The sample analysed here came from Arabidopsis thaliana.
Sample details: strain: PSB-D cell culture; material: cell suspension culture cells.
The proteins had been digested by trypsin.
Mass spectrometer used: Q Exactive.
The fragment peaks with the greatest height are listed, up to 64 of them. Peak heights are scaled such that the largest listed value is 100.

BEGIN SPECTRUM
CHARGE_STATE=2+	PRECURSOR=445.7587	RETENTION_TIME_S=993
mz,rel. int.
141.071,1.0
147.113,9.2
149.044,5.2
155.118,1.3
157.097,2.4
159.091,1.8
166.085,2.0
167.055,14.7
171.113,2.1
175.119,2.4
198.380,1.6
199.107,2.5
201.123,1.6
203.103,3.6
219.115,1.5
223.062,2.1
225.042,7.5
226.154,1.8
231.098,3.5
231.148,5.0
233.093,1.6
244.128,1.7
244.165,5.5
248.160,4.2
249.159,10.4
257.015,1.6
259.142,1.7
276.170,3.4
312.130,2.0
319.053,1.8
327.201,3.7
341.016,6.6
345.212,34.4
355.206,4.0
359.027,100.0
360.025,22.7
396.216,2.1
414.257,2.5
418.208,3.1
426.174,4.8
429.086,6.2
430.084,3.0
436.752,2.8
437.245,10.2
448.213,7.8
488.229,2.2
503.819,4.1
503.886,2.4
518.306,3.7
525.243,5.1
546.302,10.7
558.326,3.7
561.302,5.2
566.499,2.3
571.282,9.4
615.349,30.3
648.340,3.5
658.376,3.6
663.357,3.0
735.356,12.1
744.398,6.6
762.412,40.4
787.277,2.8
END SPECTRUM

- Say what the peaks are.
  147.11 [y1 +K] | 248.16 [y2 +T] | 345.21 [y3 +P] | 558.33 [y6 +GGV] | 615.35 [y7 +G] | 762.41 [y8 +F] | 276.17 [b2 +KF] | 546.30 [b6] | 744.40 [b8 +PT] | 327.20 [y3-H2O] | 259.14 [b2-NH3] | 518.31 [a6] | 436.75 [precursor-H2O++] | 437.25 [precursor-NH3++]

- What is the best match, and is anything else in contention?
  KFGGGVPTK, confident

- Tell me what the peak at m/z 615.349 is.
  Assignment for m/z 615.349: y7, i.e. the last 7 residues (GGGVPTK), charge 1+.

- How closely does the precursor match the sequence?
  From the calculated m/z, 445.7584, an error of +0.8 ppm follows.

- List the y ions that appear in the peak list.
  y1, y2, y3, y6, y7 and y8.

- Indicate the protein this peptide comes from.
  Vacuolar protein sorting-associated protein 53 A (VPS53, Q0WQF4), residues 320 to 328; the same sequence is also encoded elsewhere (other genes: 3).